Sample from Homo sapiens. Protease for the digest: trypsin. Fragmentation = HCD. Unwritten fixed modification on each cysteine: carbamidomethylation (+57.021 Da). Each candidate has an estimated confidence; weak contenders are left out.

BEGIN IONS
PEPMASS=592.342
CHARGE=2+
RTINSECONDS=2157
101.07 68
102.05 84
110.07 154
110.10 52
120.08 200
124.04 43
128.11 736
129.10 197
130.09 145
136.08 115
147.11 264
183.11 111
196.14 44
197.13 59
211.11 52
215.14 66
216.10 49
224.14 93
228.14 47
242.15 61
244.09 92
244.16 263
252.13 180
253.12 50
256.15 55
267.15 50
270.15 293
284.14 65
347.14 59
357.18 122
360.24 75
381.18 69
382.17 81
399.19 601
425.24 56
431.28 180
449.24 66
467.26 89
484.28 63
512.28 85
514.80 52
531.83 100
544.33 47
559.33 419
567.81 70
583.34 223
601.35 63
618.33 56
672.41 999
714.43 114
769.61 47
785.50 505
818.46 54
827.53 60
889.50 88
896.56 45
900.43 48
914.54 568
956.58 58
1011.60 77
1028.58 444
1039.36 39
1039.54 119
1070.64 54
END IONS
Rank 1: [Acetyl]-LNEILQARGK
ID confidence: 0.99
Formula: C51H90N16O16
Calculated monoisotopic mass: 1182.6721 Da
Bond coverage: 8 of 9
Order taken from the database: R8-G9
What each peak is: Q immonium 101.07; E immonium 102.05; a1 128.11; y1-H2O 129.10; y1-NH3 130.09; y1 147.11; internal NE-CO 216.10; a2 242.15; internal NE 244.09; b2-H2O 252.13; b2-NH3 253.12; b2 270.15; internal NEI 357.18; y3 360.24; b3-H2O 381.18; b3 399.19; y4 431.28; internal EILQ 484.28; y9^2 514.80; y5 559.33; parent-H2O^2 583.34; y6 672.41; y7 785.50; y8 914.54; y9 1028.58